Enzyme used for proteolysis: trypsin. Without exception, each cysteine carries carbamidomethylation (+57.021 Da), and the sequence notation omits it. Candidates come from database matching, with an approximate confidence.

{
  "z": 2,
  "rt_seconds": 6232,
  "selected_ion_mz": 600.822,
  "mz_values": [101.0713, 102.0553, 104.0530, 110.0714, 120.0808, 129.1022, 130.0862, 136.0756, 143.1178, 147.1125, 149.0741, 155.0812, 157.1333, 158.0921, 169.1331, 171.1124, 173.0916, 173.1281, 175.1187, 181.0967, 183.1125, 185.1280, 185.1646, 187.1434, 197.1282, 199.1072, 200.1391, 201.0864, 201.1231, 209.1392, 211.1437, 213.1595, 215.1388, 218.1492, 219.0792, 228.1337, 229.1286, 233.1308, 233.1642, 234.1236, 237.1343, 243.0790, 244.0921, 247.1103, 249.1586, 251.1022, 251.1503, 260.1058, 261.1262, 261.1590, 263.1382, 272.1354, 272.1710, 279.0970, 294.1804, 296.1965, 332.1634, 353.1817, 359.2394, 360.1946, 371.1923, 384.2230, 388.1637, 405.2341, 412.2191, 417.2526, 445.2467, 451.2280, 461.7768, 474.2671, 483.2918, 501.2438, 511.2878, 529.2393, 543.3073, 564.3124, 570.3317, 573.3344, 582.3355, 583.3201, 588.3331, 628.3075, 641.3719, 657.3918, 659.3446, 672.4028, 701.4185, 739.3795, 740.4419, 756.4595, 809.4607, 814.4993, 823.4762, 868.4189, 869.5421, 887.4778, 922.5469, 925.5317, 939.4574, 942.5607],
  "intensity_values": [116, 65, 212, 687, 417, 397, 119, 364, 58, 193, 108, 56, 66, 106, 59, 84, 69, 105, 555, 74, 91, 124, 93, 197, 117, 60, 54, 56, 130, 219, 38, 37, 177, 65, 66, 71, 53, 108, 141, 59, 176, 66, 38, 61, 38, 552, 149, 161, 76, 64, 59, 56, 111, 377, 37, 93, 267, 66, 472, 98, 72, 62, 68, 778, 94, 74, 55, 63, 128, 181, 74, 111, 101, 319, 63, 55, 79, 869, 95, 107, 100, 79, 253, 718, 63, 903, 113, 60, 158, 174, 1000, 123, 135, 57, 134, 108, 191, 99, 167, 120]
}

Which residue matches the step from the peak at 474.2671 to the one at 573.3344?
It works out to 99.0673, which fits valine (V) (residue mass 99.0684).

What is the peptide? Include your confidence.
DYIHVVDLAR
How sure: 99%

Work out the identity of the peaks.
imm(H)	110.0714
imm(Y)	136.0756
internal LA-CO	157.1333
y1-NH3	158.0921
y1	175.1187
internal LA	185.1280
internal HV-CO	209.1392
y2-NH3	229.1286
internal HV	237.1343
a2	251.1022
internal IH	251.1503
b2	279.0970
y3	359.2394
y7++	405.2341
internal HVVD	451.2280
y8++	461.7768
y4	474.2671
a4	501.2438
b4	529.2393
y9++	543.3073
y5	573.3344
b5	628.3075
y6	672.4028
y7	809.4607
y8	922.5469

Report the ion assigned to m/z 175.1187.
m/z 175.1187 is labelled y1, which refers to the last residue (R), charge 1+.

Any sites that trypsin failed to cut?
No missed cleavages.